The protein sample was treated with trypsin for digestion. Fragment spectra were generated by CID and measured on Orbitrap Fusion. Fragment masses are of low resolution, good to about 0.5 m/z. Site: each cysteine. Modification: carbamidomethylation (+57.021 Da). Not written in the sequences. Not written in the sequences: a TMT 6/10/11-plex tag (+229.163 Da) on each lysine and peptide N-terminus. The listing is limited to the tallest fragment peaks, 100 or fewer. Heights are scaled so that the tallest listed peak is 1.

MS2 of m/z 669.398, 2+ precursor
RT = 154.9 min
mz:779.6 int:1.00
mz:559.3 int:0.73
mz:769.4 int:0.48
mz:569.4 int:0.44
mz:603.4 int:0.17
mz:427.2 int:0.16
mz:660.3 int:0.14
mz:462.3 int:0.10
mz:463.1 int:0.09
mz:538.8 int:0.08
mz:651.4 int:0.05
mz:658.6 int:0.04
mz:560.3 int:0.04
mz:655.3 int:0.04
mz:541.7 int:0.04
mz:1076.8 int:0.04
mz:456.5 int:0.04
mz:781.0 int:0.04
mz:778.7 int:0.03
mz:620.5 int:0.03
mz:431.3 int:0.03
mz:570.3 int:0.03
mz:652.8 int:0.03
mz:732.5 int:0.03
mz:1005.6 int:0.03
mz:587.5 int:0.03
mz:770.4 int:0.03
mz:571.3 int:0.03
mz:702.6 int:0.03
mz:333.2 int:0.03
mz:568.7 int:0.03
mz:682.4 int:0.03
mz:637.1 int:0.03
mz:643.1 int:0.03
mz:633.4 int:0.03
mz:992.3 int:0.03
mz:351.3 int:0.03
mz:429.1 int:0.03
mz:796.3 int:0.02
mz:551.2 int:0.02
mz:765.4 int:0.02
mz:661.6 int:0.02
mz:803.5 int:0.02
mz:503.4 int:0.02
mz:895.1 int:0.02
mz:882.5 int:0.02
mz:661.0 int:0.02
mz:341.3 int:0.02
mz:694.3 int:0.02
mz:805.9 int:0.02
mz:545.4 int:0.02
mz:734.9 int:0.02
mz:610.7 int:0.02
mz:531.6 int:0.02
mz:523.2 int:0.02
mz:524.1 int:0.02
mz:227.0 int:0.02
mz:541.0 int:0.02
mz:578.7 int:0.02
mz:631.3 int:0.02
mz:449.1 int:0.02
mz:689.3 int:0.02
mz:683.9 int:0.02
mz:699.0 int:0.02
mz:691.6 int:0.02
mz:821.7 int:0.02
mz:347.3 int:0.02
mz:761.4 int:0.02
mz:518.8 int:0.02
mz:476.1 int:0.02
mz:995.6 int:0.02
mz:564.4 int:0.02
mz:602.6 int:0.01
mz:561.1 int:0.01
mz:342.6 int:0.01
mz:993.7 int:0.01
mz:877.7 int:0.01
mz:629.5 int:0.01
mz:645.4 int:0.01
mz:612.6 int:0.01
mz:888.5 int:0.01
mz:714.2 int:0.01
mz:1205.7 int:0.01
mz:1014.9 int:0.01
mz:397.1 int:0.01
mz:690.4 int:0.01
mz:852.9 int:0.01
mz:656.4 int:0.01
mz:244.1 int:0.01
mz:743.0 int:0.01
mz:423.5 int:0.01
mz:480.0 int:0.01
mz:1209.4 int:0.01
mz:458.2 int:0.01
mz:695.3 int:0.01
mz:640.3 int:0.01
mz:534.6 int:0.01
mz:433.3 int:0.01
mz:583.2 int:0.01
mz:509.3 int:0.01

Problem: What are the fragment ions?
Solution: {"y3 +AEN": 333.2, "y4 +E": 462.3, "y5 +P": 559.3, "y7 +PI": 769.4, "y8 +I": 882.5, "b2 +LL": 456.5, "b3 +I": 569.4, "b5 +PI": 779.6, "b7 +PE": 1005.6, "b8 +A": 1076.8, "y6-17": 655.3, "parent-18^2": 660.3, "y5+i": 560.3, "b3+i": 570.3, "y6-17+i": 656.4, "y7+i": 770.4}

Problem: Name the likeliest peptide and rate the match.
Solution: LLIPIPEAEN
Confidence: confident, 99%
Also possible: none

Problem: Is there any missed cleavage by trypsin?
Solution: No missed sites.